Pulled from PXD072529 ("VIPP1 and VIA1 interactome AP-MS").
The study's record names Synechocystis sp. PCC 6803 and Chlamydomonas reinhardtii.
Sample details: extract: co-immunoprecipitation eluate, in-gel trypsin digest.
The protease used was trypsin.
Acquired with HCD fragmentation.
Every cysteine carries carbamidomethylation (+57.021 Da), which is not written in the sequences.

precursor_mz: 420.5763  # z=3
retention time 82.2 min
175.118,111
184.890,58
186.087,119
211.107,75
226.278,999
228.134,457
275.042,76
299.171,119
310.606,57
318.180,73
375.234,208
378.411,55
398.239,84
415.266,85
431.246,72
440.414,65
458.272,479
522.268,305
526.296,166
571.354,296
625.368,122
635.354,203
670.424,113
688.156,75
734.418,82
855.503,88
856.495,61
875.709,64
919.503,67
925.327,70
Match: VQIGQVLM(+15.99)SIR
P(correct): 0.99
Modifications: oxidation on M8
Precursor mass error: +0.3 ppm
Explained intensity: 62%
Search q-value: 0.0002
Protein match: Uncharacterized protein (CHLRE_09g388200v5, A8IZK3)
Residues: 129-139
Taxon: Chlamydomonas reinhardtii
Precursor neutral mass: 1258.707 Da
Order taken from the database: V1-Q2, S9-I10
Interpreted peaks: {"175.118": "y1 +R", "375.234": "y3 +SI", "522.268": "y4 +M(+15.99)", "635.354": "y5 +L", "318.180": "y5++", "734.418": "y6 +V", "919.503": "y8 +GQ", "228.134": "b2 +VQ", "398.239": "b4 +IG", "526.296": "b5 +Q", "625.368": "b6 +V", "458.272": "y4-CH4SO", "571.354": "y5-CH4SO", "670.424": "y6-CH4SO", "855.503": "y8-CH4SO", "211.107": "b2-NH3", "299.171": "QIG internal"}